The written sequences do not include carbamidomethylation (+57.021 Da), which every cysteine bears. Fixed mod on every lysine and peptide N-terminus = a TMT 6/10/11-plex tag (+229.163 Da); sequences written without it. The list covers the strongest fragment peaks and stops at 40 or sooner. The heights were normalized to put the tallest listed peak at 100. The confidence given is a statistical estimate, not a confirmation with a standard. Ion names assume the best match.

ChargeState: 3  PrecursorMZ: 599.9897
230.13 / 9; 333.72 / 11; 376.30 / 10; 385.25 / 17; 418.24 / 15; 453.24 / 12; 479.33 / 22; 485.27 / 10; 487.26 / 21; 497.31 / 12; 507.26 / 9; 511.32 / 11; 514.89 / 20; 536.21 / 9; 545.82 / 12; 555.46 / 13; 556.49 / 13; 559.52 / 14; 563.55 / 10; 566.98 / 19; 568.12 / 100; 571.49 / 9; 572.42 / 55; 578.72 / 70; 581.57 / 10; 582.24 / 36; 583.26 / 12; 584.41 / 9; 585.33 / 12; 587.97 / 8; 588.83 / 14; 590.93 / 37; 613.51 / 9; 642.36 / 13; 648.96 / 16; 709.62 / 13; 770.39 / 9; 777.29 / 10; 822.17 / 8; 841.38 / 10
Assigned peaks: b8 2+ at 578.72, b6 2+ at 479.33, b7 2+ at 514.89, y10 2+ at 566.98, y3 at 385.25, y5 at 555.46, y6 at 642.36, b4 2+ at 333.72, y8 at 841.38, y9 2+ at 485.27, b9-H2O 2+ at 613.51, y7 at 770.39
Candidates:
1. AHNNYQAQSAVPLR (0.99)
Modified residues: only the fixed ones
Calculated monoisotopic mass: 1796.9485 Da
Precursor mass error: -0.7 ppm
Intensity explained: 31%
Cleavages seen: 7 of 13
Neutral mass: 1796.947 Da

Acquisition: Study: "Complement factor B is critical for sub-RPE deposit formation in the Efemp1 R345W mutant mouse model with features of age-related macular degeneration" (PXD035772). Species of origin: Mus musculus. The proteins were cleaved with trypsin. Spectra from Orbitrap Fusion Lumos, fragmentation method CID. Fragment tolerance: 0.5 m/z.